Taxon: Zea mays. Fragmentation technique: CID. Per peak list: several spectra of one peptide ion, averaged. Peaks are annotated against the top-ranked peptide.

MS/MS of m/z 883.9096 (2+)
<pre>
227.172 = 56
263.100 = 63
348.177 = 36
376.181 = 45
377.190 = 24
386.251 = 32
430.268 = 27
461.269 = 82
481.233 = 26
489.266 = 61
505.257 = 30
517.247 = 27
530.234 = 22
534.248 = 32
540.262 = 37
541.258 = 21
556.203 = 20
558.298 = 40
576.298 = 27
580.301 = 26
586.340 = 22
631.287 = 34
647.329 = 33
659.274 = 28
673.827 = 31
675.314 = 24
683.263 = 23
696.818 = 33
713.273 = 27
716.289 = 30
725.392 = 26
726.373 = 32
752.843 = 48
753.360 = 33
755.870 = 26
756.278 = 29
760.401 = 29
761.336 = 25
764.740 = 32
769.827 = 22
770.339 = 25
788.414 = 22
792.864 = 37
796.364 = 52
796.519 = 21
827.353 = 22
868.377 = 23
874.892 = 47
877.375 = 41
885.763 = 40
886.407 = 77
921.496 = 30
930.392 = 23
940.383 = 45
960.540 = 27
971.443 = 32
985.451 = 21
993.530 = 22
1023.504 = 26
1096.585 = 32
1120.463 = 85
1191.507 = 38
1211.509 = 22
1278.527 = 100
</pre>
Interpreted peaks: 377.190 [y3 +ETK] | 540.262 [y4 +Y] | 877.375 [y7 +SYS] | 1120.463 [y9 +QD] | 1191.507 [y10 +A] | 1278.527 [y11 +S] | 752.843 [y13(2+) +IL] | 263.100 [b2 +FD] | 376.181 [b3 +I] | 489.266 [b4 +L] | 576.298 [b5 +S] | 647.329 [b6 +A] | 558.298 [b5-H2O] | 348.177 [a3] | 461.269 [a4] | 874.892 [parent-H2O(2+)] | 541.258 [y4 M+1]
Top hit: FDILSAQDSYSYETK
Confidence: very high
Other possibilities: -
Modifications: none; Elemental formula: C79H115N17O29; Monoisotopic mass: 1765.8047 Da; Bond coverage: 8 of 14